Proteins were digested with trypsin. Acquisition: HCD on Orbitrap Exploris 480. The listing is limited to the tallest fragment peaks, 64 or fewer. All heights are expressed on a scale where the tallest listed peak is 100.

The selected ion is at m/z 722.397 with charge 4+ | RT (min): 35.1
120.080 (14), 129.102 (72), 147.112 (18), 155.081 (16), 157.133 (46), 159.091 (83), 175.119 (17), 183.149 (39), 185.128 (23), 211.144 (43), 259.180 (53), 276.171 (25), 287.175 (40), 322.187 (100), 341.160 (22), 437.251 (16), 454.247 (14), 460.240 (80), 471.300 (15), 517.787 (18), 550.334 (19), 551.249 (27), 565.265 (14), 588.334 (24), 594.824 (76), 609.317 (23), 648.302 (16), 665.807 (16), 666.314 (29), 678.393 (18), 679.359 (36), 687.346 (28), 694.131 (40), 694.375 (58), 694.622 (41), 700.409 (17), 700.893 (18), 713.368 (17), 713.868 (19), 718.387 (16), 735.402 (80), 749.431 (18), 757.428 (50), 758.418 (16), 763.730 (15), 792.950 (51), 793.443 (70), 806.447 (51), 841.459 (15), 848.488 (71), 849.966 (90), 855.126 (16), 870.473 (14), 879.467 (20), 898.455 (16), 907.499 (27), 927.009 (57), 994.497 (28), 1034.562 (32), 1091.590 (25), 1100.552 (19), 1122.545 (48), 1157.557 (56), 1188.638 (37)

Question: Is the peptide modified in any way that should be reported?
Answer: Negative.

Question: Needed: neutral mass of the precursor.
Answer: 2885.559 Da = 4 × (m/z − 1.00728).

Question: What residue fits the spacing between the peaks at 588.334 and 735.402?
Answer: The match is phenylalanine (F): gap 147.068, residue mass 147.068.

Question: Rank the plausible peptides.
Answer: LPIFKPTRFEVANANPGWLFKPSEK (confidence 99%)

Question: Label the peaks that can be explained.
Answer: 849.966: b15++, 159.091: W immonium, 735.402: y6+, 460.240: y4+, 594.824: y10++, 129.102: y1-H2O+, 848.488: y7+, 927.009: b17++, 792.950: b14++, 757.428: b13++, 211.144: b2+, 694.131: y24++++, 183.149: a2+, 1188.638: y10+, 1034.562: y8+, 276.171: int FK, 1091.590: y9+, 588.334: y5+, 341.160: int PGW, 517.787: y8++, 147.112: y1+, 700.409: b12++, 155.081: int PG, 855.126: y22+++, 841.459: b15-NH3++, 471.300: b4+, 120.080: F immonium, 454.247: int PGWL
Further peaks fit a co-eluting peptide: AIDTLKLEGDEATGAQIVYR, charge 3, m/z 721.71; its peaks: 175.119: y1+, 185.128: b2+, 437.251: y3+, 550.334: y4+, 678.393: y5+, 749.431: y6+, 806.447: y7+, 907.499: y8+